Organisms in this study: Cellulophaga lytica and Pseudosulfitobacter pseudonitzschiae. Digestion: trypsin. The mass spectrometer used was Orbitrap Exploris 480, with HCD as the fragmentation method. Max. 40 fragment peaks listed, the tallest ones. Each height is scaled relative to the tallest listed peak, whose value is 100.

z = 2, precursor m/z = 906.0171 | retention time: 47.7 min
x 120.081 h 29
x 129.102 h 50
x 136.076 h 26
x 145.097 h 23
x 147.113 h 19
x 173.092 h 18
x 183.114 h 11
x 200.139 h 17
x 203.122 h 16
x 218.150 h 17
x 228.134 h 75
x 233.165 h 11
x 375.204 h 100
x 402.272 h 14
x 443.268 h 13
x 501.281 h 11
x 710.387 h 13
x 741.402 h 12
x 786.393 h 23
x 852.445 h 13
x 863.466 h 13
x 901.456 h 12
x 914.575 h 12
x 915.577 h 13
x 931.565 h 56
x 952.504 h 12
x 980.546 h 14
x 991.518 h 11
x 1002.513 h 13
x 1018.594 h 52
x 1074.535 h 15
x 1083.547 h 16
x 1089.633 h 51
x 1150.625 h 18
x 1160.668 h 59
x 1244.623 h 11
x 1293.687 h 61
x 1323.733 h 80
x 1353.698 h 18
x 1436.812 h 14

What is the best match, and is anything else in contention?
LNFIYAASPSVQLFLK (good, 90%)

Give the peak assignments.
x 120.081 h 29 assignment Imm-F
x 129.102 h 50 assignment y1-H2O
x 136.076 h 26 assignment Imm-Y
x 145.097 h 23 assignment ?
x 147.113 h 19 assignment y1
x 173.092 h 18 assignment ?
x 183.114 h 11 assignment ?
x 200.139 h 17 assignment a2
x 203.122 h 16 assignment ?
x 218.150 h 17 assignment ?
x 228.134 h 75 assignment b2
x 233.165 h 11 assignment ?
x 375.204 h 100 assignment b3
x 402.272 h 14 assignment ?
x 443.268 h 13 assignment ?
x 501.281 h 11 assignment ?
x 710.387 h 13 assignment ?
x 741.402 h 12 assignment ?
x 786.393 h 23 assignment ?
x 852.445 h 13 assignment ?
x 863.466 h 13 assignment ?
x 901.456 h 12 assignment ?
x 914.575 h 12 assignment ?
x 915.577 h 13 assignment ?
x 931.565 h 56 assignment y8
x 952.504 h 12 assignment ?
x 980.546 h 14 assignment ?
x 991.518 h 11 assignment ?
x 1002.513 h 13 assignment ?
x 1018.594 h 52 assignment y9
x 1074.535 h 15 assignment ?
x 1083.547 h 16 assignment ?
x 1089.633 h 51 assignment y10
x 1150.625 h 18 assignment ?
x 1160.668 h 59 assignment y11
x 1244.623 h 11 assignment ?
x 1293.687 h 61 assignment ?
x 1323.733 h 80 assignment y12
x 1353.698 h 18 assignment ?
x 1436.812 h 14 assignment y13

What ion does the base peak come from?
The m/z 375.204 peak is b3, meaning the first 3 residues (LNF), charge 1+.

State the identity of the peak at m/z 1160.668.
The signal at m/z 1160.668 is annotated y11: the last 11 residues (AASPSVQLFLK), charge 1+.

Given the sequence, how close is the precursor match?
Calc. m/z 906.0087, error +9.2 ppm.

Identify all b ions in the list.
b2 and b3.